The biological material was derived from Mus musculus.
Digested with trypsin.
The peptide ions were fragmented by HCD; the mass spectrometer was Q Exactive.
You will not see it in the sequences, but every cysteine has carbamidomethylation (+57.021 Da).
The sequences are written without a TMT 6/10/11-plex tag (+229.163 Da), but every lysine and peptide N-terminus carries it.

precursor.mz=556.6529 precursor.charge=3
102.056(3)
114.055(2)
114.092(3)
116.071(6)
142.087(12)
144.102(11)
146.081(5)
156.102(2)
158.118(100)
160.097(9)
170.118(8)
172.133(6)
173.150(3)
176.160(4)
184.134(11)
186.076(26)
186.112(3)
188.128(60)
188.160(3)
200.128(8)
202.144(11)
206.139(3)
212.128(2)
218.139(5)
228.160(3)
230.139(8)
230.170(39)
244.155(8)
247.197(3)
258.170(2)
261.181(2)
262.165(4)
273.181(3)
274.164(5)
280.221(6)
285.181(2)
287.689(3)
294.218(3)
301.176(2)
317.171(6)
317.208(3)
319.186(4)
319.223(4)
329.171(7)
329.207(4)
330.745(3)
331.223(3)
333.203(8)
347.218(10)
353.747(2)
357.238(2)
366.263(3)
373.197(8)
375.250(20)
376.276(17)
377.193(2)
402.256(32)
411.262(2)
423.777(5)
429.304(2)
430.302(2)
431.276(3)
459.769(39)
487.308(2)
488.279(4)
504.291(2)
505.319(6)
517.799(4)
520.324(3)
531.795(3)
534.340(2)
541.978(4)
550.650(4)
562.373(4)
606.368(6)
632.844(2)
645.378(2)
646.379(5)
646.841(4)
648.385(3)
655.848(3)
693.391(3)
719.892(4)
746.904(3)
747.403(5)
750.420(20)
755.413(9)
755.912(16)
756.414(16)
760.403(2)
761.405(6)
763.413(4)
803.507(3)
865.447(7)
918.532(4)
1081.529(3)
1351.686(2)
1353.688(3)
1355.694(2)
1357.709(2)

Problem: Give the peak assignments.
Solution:
ion	m/z
y1 +K	376.276
y2 +E	505.319
y3 +T	606.368
y5 +GS	750.420
y6 +D	865.447
y8 +TD	1081.529
b1++ +K	294.218
b3 +TD	803.507
b3++	402.256
b4 +D	918.532
b4++	459.769
b5++ +G	488.279
b6++ +S	531.795
b8++ +TE	646.841
y2-H2O	487.308
y2-H2O++	244.155
prec-H2O+++	550.650
immonium E	102.056
cleaved tag	230.170

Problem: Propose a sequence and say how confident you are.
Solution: KTDDGSTEK (confidence 99%)

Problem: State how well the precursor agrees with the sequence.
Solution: Taking 556.6521 as the calculated m/z, the error equals +1.4 ppm.

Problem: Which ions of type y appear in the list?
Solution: y1, y2, y3, y5, y6 and y8.

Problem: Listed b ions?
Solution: b1, b3, b4, b5, b6 and b8.